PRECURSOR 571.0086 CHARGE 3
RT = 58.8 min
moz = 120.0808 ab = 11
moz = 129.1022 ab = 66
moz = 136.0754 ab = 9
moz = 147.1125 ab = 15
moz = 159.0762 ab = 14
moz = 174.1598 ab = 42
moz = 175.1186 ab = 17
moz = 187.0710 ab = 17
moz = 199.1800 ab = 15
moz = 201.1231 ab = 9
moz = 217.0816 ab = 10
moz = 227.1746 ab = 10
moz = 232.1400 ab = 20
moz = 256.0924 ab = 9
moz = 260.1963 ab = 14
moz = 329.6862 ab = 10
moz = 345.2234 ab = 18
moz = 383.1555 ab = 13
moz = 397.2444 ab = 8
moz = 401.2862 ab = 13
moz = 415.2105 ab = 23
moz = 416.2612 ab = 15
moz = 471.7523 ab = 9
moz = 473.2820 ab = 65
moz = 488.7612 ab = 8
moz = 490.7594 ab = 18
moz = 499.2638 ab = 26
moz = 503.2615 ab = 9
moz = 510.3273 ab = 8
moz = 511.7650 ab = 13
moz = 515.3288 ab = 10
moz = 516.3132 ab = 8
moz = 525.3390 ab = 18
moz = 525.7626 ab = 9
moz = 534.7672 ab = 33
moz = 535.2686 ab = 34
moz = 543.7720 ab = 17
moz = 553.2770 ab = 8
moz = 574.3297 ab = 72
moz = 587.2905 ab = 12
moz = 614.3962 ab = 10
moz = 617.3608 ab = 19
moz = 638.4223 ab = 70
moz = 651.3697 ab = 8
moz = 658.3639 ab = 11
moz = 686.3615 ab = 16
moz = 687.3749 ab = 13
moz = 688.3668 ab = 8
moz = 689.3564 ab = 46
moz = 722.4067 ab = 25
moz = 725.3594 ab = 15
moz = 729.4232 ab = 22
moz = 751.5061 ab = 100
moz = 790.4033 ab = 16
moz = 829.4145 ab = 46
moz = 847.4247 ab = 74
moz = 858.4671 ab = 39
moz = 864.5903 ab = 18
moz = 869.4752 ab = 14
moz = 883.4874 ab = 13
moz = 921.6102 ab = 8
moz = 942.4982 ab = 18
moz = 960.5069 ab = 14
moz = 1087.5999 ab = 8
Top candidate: KPVSILLLGTDTGALGR
Assignment confidence: confident, 99%
Next best: n/a
Modifications: none
Molecular formula: C76H135N21O23
Theoretical neutral mass: 1710.0040 Da
Explained intensity: 53%
Bonds covered: 12 of 16
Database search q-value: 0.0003
Observed mass: 1710.004 Da
Interpreted peaks:
mz,ion
751.5061,b7+
847.4247,y9+
574.3297,y6+
638.4223,b6+
473.2820,y5+
829.4145,y9-H2O+
689.3564,y7+
415.2105,y9-H2O++
232.1400,y2+
525.3390,b5+
942.4982,y10-H2O+
345.2234,y3+
864.5903,b8+
175.1186,y1+
790.4033,y8+
199.1800,IL-CO internal
416.2612,y4+
960.5069,y10+
159.0762,GT internal
227.1746,IL internal
217.0816,TD internal
471.7523,y10-H2O++
201.1231,SI internal
397.2444,PVSI internal
921.6102,b9+
510.3273,PVSIL internal

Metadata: The protease here was trypsin. The instrument in this experiment was Q Exactive HF.